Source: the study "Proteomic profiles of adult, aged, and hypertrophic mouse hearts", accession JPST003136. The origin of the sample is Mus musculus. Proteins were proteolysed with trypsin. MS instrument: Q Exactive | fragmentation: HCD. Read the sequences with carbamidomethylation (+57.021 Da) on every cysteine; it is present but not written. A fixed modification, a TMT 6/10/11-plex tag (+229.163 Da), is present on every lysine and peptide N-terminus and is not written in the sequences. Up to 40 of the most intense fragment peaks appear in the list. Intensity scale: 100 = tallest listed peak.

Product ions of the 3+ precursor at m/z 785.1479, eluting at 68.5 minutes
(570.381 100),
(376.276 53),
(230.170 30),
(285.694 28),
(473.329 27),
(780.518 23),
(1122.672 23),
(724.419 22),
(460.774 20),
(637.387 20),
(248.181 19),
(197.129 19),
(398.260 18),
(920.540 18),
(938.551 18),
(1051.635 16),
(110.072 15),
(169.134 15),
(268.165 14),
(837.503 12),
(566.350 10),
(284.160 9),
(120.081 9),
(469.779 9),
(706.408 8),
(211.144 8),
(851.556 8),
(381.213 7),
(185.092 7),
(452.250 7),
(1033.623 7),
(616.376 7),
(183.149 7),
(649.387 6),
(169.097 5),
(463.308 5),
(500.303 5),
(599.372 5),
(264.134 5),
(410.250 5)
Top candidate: PAPAASLTLAPSPVAPLPPK (very strong)
Chemical formula: C105[13C]8H187N23[15N]2O28 | Calculated monoisotopic mass: 2352.4186 Da | Precursor mass error: +1.4 ppm | Intensity explained: 83% | Bonds covered: 13 of 19 | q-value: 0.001 | Source protein: Nascent polypeptide-associated complex subunit alpha, muscle-specific form (Naca, P70670) | Organism: Mus musculus | Precursor neutral mass: 2352.422 Da | Residues the ladder does not order: P1-A2, P3-A4, P11-V14, P16-L17
Fragment ions: 169.097 int(AP), 169.134 int(PV-CO), 183.149 int(PL-CO), 185.092 int(PS), 197.129 int(PV), 211.144 int(PL), 230.170 whole tag, 268.165 int(PVA), 284.160 int(SPV), 285.694 y(3)++, 376.276 y(1)+, 381.213 int(PSPV), 398.260 b(2)+, 452.250 int(PSPVA), 473.329 y(2)+, 566.350 b(4)+, 570.381 y(3)+, 637.387 b(5)+, 706.408 b(6)-H2O+, 724.419 b(6)+, 780.518 y(5)+, 837.503 b(7)+, 851.556 y(6)+, 920.540 b(8)-H2O+, 938.551 b(8)+, 1033.623 b(9)-H2O+, 1051.635 b(9)+, 1122.672 b(10)+